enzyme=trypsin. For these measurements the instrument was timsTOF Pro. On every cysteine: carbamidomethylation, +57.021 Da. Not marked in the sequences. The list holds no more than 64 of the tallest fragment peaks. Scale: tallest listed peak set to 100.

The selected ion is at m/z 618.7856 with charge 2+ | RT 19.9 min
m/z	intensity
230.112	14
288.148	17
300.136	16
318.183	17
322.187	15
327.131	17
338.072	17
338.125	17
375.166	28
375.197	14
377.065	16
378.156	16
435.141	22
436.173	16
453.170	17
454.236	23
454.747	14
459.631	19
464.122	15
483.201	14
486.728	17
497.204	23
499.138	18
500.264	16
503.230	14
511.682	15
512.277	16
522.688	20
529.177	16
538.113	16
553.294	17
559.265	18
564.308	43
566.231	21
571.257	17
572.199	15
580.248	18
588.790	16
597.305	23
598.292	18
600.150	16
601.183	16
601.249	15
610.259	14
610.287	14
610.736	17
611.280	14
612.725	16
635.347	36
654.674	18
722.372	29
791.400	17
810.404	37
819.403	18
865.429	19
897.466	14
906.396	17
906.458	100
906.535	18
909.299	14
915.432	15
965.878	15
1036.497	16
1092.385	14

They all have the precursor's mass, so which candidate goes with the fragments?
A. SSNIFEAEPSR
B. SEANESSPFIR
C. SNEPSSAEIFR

C; SNEPSSAEIFR.

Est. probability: 0.99
Labelled peaks:
906.46  y8
564.31  y4
635.35  y5
722.37  y6
497.20  b5-18
318.18  y5^2
791.40  y7-18
322.19  y2
610.29  parent-17^2